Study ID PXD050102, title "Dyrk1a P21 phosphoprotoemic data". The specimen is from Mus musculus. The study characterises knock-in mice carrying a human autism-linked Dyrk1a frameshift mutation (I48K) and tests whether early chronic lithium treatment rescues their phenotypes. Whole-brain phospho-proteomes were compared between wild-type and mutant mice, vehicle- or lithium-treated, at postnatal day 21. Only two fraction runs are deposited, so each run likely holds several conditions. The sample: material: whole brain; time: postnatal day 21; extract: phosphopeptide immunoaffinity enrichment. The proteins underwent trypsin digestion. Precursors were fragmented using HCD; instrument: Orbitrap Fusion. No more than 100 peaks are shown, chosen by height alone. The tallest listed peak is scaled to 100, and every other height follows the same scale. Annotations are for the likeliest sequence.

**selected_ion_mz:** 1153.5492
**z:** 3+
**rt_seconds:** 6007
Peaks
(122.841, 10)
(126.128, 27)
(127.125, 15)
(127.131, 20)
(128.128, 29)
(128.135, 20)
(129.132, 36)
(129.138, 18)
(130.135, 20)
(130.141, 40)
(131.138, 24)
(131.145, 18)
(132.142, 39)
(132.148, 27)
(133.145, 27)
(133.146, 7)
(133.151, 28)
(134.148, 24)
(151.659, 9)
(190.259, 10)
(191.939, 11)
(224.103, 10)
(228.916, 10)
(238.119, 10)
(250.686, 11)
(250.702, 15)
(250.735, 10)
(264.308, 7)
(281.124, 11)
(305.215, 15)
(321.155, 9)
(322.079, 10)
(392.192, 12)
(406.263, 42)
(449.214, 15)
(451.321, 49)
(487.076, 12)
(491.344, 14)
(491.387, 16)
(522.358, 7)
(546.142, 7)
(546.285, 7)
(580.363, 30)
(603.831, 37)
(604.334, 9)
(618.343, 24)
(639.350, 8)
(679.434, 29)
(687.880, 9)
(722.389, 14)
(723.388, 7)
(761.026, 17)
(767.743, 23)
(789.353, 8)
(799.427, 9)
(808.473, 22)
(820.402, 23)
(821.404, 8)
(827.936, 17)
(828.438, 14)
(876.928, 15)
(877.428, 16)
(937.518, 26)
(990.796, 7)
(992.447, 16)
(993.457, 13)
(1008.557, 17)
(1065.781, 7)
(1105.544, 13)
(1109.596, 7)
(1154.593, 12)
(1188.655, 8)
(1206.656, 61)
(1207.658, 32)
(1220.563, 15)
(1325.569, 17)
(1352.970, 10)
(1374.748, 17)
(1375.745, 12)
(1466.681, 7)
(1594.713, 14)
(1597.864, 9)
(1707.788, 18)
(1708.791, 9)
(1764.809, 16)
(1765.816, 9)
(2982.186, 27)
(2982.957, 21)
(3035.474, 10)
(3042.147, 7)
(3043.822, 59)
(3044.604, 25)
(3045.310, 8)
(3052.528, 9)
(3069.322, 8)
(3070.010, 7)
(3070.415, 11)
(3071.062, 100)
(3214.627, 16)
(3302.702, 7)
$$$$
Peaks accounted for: 451.32 (y1 +K(tmtpro)), 580.36 (y2 +E), 679.43 (y3 +V), 808.47 (y4 +E), 937.52 (y5 +E), 1008.56 (y6 +A), 1109.60 (y7 +T), 1206.66 (y8 +P), 603.83 (y8^2), 639.35 (y9^2 +A), 1374.75 (y10 +P), 687.88 (y10^2), 876.93 (y14^2), 406.26 (b1 +(tmtpro)-T), 618.34 (b3 +PD), 1188.66 (y8-18), 722.39 (y11-98^2), 799.43 (y13-98^2), 827.94 (y14-98^2), 322.08 (internal PGS(ph)), 305.22 (tag ion), 126.13 (tag reporter), 127.13 (tag reporter), 127.13 (tag reporter), 128.13 (tag reporter), 128.14 (tag reporter), 129.13 (tag reporter), 129.14 (tag reporter), 130.14 (tag reporter), 130.14 (tag reporter), 131.14 (tag reporter), 131.15 (tag reporter), 132.14 (tag reporter), 132.15 (tag reporter), 133.15 (tag reporter), 133.15 (tag reporter), 133.15 (tag reporter), 134.15 (tag reporter), 604.33 (y8^2+i), 828.44 (y14-98^2+i), 877.43 (y14^2+i), 1207.66 (y8+i), 1375.75 (y10+i)
Peptide candidates:
  (tmtpro)-TPDSNGDLDTGSELGPGS(ph)PAPTAEEVEK(tmtpro) - 98%
Elemental formula: C130[13C]14H231N32[15N]4O59P
Calculated mass: 3457.6271 Da
Bond coverage: 13 of 27
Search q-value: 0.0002
Protein: Sphingomyelin synthase-related protein 1 (Samd8, Q9DA37)
Taxon: Mus musculus
Measured neutral mass: 3457.626 Da
Stretches of unproven order: P2-D3, S4-L14, G15-S18